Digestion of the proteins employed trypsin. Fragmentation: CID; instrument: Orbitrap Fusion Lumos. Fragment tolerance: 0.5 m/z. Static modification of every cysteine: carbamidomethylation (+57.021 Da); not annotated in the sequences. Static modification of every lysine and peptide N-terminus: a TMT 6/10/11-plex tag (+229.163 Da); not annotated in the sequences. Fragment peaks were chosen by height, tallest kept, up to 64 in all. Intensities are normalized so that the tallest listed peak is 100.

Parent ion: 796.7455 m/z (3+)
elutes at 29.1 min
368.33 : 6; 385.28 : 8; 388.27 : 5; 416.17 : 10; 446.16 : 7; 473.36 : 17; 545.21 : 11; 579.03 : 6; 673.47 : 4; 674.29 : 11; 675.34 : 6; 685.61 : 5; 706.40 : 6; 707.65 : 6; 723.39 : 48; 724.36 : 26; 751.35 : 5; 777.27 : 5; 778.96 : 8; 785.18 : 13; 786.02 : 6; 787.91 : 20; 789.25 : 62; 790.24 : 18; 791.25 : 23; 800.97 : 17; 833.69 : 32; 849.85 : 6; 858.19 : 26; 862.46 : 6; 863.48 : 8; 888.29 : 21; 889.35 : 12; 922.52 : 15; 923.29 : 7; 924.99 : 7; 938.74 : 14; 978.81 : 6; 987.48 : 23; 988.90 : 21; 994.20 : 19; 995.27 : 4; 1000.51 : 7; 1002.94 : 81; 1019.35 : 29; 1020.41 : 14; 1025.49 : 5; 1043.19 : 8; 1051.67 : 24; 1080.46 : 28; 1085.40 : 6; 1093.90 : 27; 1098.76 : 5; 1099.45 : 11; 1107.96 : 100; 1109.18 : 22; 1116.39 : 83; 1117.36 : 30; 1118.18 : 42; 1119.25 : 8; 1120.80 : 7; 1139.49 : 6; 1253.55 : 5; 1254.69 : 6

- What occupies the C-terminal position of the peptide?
  R, that is, arginine.

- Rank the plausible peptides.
  GEEEDVMVNNYRPLQPLR [near certain, 99%]

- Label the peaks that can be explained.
  385.28  y3
388.27  a2
416.17  b2
545.21  b3
579.03  y9++
674.29  b4
675.34  b4 iso1
706.40  y6-NH3
723.39  y6
724.36  y6 iso1
751.35  y12++
789.25  b5
790.24  b5 iso1
833.69  b12++
858.19  y14++
862.46  y7-NH3
888.29  b6
889.35  b6 iso1
922.52  y15++
938.74  b14++
987.48  y16++
1002.94  b15++
1019.35  b7
1020.41  b7 iso1
1025.49  y8-NH3
1051.67  y17++
1107.96  b17++
1139.49  y9-NH3
1253.55  y10-NH3

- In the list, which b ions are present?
  b2, b3, b4, b5, b6, b7, b12, b14, b15 and b17.